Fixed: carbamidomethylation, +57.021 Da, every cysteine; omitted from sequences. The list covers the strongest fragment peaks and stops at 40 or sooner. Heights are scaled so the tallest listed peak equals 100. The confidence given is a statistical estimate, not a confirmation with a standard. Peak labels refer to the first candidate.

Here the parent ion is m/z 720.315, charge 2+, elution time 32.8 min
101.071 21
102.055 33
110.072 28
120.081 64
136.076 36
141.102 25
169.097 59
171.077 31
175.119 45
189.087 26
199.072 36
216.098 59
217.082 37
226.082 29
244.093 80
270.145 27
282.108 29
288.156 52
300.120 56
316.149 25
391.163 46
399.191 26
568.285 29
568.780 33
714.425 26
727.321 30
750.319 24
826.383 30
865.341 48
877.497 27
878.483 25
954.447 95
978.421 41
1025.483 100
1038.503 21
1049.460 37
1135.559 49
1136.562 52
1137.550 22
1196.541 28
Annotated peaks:
- 102.055: E immonium
- 120.081: F immonium
- 216.098: a2
- 226.082: b2-H2O
- 244.093: b2
- 391.163: b3
- 750.319: y6
- 865.341: y7
- 978.421: y8
- 1049.460: y9
- 1196.541: y10
Interpretation: NEFALDEEDTEK
Probability correct: 90%
Alternatives: none
Mods: none | Formula: C60H90N14O27 | Calculated mass: 1438.6100 Da | Matched intensity: 31% | Backbone bonds with an ion: 5 of 11 | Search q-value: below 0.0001 | Precursor neutral mass: 1438.615 Da | Order not shown by the fragments: N1-E2, E7-K12

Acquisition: Protease for the digest: trypsin. Fragmentation: HCD.